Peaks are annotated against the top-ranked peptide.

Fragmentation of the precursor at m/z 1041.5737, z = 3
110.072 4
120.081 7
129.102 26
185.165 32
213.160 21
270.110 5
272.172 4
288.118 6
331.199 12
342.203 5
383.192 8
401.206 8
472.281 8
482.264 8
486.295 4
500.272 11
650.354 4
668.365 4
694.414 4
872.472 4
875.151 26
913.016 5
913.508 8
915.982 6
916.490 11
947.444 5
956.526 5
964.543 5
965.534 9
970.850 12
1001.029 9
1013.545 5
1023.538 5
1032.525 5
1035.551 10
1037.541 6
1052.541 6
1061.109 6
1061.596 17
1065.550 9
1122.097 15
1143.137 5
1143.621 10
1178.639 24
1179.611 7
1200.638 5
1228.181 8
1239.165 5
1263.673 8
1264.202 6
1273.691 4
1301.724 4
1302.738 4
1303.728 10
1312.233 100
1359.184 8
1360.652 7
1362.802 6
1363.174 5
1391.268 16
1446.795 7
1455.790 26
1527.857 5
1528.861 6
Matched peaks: y1-H2O (129.10); a2 (185.17); b2 (213.16); internal-EGT-H2O (270.11); internal-EGT (288.12); b3 (342.20); a5 (472.28); b5-H2O (482.26); b5 (500.27); b7-H2O (650.35); b7 (668.37); y17^2+ (872.47); y18^2+ (915.98); y18^2+ 13C (916.49); y19-H2O^2+ (956.53); y19^2+ (965.53); y29^3+ (970.85); y20^2+ (1001.03); p-H2O^3+ (1035.55); y21^2+ (1065.55); y22^2+ (1122.10); y23^2+ (1178.64); y24^2+ (1228.18); y25^2+ (1263.67); y26-NH3^2+ (1303.73); y26^2+ (1312.23); y28^2+ (1391.27); y29-H2O^2+ (1446.80); y29^2+ (1455.79)
Shortlist:
1. LVEGTPAVILEAVSKDEANAAKAKLEEAGAK - strong, 90%
Modified residues: none
Formula: C136H232N36O47
Calculated mass: 3121.6871 Da
Error: +3.9 ppm
Intensity explained: 64%
Cleavages seen: 12 of 30
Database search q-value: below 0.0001
From protein: Large ribosomal subunit protein bL12 (rplL, B2UQY3)
Protein positions: 90-120
Order taken from the database: L1-V2, G4-T5, K15-K31

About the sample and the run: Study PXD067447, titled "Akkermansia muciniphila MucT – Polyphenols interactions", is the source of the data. Material from Akkermansia muciniphila ATCC BAA-835 was analysed. Sample conditions: strain: MucT (ATCC BAA-835); material: cells; medium: basal medium; treatment: vehicle control; time: 21 h. Enzymatic digestion was performed using trypsin. Mass spectrometer: Orbitrap Exploris 480. Fragmentation method: HCD.